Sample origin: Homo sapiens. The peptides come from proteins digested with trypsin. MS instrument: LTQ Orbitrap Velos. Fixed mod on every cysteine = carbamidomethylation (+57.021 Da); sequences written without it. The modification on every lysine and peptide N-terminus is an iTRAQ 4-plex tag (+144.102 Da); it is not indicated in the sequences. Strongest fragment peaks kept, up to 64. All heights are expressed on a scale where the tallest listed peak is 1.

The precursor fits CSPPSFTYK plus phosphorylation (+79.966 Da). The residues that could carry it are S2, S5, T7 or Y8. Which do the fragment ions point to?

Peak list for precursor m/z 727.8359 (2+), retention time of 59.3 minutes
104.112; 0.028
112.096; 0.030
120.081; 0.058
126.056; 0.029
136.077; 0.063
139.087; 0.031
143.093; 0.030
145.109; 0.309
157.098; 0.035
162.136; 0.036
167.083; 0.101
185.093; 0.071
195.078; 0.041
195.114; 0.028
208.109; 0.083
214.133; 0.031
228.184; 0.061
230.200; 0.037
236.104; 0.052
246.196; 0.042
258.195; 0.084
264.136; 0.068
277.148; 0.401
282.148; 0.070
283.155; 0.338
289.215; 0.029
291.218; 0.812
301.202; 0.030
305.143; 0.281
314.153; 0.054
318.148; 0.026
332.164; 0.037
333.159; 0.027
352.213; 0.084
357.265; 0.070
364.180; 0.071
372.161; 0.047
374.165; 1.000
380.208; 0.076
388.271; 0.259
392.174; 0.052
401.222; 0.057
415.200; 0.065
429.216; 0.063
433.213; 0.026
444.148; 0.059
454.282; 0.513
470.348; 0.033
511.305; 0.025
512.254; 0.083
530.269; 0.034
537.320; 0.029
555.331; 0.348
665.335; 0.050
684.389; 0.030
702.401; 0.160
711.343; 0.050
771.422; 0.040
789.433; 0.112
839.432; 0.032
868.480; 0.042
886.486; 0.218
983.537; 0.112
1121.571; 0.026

The signal assigned to y5 at 789.433, y6 at 886.486 and y7 at 983.537 is compatible with S2 and not with S5. With the modification on S2 there is a fit to y3 at 555.331, y4 at 702.401 and y6 at 886.486; with it on T7 there is not. The assignment to S2 agrees with y2 at 454.282, y3 at 555.331 and y6 at 886.486, while the assignment to Y8 does not. The modification is assigned to S2: CS[+79.9663]PPSFTYK.

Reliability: secure
Labelled peaks: 374.165 [b2-H3PO4], 291.218 [y1], 454.282 [y2], 277.148 [a1], 555.331 [y3], 145.109 [tag ion], 305.143 [b1], 886.486 [y6], 702.401 [y4], 983.537 [y7], 789.433 [y5], 167.083 [int(PS-H2O)], 185.093 [int(PS)], 282.148 [int(PPS)], 264.136 [int(PPS-H2O)], 136.077 [imm(Y)], 429.216 [int(PPSF)], 444.148 [a2], 120.081 [imm(F)], 314.153 [int(PSF-H2O)], 868.480 [y6-H2O], 771.422 [y5-H2O], 332.164 [int(PSF)], 157.098 [int(PS-CO)], 530.269 [int(PPSFT)], 684.389 [y4-H2O], 537.320 [y3-H2O], 195.114 [int(PP)], 433.213 [int(PSFT)]